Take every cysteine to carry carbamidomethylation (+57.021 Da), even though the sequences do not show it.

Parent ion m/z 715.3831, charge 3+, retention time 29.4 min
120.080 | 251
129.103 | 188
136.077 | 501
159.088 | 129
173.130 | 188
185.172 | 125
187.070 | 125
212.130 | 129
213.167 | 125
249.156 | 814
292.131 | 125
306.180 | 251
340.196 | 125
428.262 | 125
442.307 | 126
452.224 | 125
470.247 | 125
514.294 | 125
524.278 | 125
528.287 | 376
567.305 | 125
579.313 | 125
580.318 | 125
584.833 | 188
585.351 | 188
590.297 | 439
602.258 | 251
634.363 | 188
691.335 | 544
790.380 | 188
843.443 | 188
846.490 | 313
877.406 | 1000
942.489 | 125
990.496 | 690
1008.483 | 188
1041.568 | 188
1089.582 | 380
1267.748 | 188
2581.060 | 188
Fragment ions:
590.30 → y5
691.34 → y6 +T
877.41 → y7 +W
990.50 → y8 +L
1089.58 → y9 +V
942.49 → b8
528.29 → b9 2+ +I
1267.75 → b11 +VL
634.36 → b11 2+
Proposed sequence: KENDLDKVIVLWTANTER
Estimated confidence: high, 90%
Runners-up: n/a
Modifications: none | Precursor error: +0.1 ppm | Matched intensity: 39% | Backbone bonds with an ion: 6 of 17 | Measured neutral mass: 2143.127 Da | Order taken from the database: K1-V8, A14-R18

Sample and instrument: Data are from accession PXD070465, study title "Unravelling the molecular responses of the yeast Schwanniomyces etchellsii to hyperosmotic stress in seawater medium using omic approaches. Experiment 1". The sample: organism: Schwanniomyces etchellsii; strain: CECT 11406; material: yeast cells. For digestion, trypsin was used. Acquisition instrument: TripleTOF 6600+.